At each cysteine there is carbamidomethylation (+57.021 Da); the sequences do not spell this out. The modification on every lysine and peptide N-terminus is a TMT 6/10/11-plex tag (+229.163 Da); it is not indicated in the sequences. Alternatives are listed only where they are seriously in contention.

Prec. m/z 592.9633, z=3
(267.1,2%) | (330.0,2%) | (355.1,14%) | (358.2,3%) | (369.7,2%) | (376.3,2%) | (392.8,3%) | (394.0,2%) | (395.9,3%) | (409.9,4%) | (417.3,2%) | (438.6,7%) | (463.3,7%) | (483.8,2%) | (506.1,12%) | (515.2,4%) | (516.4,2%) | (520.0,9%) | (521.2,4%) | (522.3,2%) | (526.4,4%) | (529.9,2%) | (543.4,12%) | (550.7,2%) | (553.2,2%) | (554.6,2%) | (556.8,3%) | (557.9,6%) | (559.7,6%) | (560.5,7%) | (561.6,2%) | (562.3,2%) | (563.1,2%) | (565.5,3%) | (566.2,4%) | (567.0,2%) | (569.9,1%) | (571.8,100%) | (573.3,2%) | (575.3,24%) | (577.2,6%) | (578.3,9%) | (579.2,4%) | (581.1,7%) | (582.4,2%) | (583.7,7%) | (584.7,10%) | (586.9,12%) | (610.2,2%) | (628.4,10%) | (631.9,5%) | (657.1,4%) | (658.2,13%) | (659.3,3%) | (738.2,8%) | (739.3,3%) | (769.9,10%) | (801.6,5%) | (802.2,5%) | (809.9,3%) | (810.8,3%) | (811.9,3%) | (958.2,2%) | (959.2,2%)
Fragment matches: b8²⁺ = 575.3, y6 = 628.4, b9²⁺ = 631.9, y5 = 515.2
Top hit: AREEAM[+15.9949]TDLPAGDR, probability 90%
Chemical formula: C69[13C]4H122N21[15N]O27S
Monoisotopic mass: 1775.8675 Da
Error: +0.3 ppm
Share of listed intensity explained: 11%
Bonds covered: 2 of 13

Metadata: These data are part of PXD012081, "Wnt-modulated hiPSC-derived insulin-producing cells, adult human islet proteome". The sample was prepared from Homo sapiens. Proteins were cut into peptides with trypsin. Note that the data were acquired on Orbitrap Fusion with CID fragmentation. Fragments were measured at unit resolution, so match them within 0.5 m/z.